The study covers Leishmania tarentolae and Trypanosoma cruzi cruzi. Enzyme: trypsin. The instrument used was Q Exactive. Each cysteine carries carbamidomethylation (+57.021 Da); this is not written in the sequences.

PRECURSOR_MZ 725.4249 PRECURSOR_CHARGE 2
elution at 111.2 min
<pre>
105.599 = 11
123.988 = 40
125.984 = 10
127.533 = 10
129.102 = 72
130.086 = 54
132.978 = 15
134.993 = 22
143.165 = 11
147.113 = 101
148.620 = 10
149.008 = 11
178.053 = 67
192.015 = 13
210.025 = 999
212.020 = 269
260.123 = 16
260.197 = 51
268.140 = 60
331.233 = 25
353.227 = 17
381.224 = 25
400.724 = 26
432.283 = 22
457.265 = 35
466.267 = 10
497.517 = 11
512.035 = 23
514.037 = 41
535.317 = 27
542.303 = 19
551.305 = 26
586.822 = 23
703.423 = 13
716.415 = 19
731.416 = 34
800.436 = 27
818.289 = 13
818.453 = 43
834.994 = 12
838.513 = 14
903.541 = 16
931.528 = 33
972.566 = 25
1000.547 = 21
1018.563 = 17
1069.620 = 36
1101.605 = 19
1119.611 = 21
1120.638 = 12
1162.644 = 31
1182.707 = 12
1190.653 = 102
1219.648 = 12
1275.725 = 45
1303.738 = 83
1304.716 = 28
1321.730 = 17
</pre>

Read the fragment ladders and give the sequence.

Neutral precursor mass: 1448.835 Da, from m/z 725.4249 at charge 2+.

From a start of water plus a proton (19.018), the y ions read from the C-terminal end:
y1 147.113: +128.095 = K
y2 260.197: +113.084 = L/I
y3 331.233: +71.036 = A
y4 432.283: +101.050 = T
y? 972.566: +540.283 = residues not identified by this step
y? 1069.620: +97.054 = P
y? 1182.707: +113.087 = L/I
Last y ion to whole peptide (MH+): 267.14 = residues not identified by this step

b series, read from the N-terminus, starting from a proton (1.007):
b? 268.140: +267.133 = residues not identified by this step
b? 381.224: +113.084 = L/I
b? 731.416: +350.192 = residues not identified by this step
b? 818.453: +87.037 = S
b? 931.528: +113.075 = L/I
b? 1018.563: +87.035 = S
b? 1119.611: +101.048 = T
b? 1190.653: +71.042 = A
b? 1303.738: +113.085 = L/I
Whole peptide (MH+, less water) minus the last b ion: 128.09 = K

Joining the ladders at b 731.416 and y 972.566: 253.13 = residues not identified by this step

Sequence with mass gaps: <gap 267.133>LP<gap 253.13>SLSTALK. Leu and Ile weigh the same, so both are written L.

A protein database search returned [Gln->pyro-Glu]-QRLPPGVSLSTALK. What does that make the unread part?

[Gln->pyro-Glu]-QR accounts for the 267.133 gap (calc. 267.133).
PGV accounts for the 253.13 gap (calc. 253.143).
Whole peptide: calculated 1448.835 Da, measured 1448.835.

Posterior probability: 0.99
Marked peaks:
- y1-H2O, 129.102
- y1-NH3, 130.086
- y1, 147.113
- STA internal, 260.123
- y2, 260.197
- b2, 268.140
- y3, 331.233
- a3, 353.227
- b3, 381.224
- b8-H2O²⁺, 400.724
- y4, 432.283
- b9-H2O²⁺, 457.265
- b9²⁺, 466.267
- y11²⁺, 535.317
- b11-H2O²⁺, 551.305
- b12-H2O²⁺, 586.822
- a7, 703.423
- precursor-H2O²⁺, 716.415
- b7, 731.416
- b8-H2O, 800.436
- b8, 818.453
- a9, 903.541
- b9, 931.528
- y10, 972.566
- b10-H2O, 1000.547
- b10, 1018.563
- y11, 1069.620
- b11-H2O, 1101.605
- b11, 1119.611
- y12, 1182.707
- b12, 1190.653
- b13, 1303.738